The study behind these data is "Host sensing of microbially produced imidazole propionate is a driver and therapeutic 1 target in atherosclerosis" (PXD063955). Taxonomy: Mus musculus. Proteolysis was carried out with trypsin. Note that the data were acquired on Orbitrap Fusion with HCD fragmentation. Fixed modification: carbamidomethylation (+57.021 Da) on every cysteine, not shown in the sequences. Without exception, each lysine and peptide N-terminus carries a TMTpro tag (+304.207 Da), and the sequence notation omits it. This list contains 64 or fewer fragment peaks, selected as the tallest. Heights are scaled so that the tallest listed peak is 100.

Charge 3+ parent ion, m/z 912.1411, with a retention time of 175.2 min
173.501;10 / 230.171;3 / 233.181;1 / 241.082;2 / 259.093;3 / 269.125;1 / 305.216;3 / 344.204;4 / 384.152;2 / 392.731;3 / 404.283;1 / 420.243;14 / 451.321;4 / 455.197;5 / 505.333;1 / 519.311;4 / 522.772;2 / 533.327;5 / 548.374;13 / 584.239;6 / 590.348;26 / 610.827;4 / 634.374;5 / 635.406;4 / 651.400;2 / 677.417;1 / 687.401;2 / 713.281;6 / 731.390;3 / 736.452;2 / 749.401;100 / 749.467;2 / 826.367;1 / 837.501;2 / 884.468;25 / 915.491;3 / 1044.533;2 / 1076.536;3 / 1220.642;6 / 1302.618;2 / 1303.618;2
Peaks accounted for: 451.321 [y1 +K], 548.374 [y2 +P], 635.406 [y3 +S], 736.452 [y4 +T], 837.501 [y5 +T], 1220.642 [y9], 610.827 [y9(2+)], 420.243 [b1 +D], 519.311 [b2 +V], 590.348 [b3 +A], 687.401 [b4 +P], 915.491 [b6 +PM], 1044.533 [b7 +E], 1302.618 [b9 +EE], 269.125 [int. PGN], 384.152 [int. PGND], 455.197 [int. PPME], 584.239 [int. PPMEE], 713.281 [int. PPMEEE], 305.216 [tag ion], 1303.618 [b9 isotope]
Top candidate: DVAPPMEEEIVPGNDTTSPK [secure]
Mods: only the fixed ones
Calculated mass: 2733.4028 Da
Mass error: -0.5 ppm
Bonds covered: 13 of 19
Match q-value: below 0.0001
Protein's organism: Mus musculus
Order taken from the database: P5-M6, I10-V11, P12-D15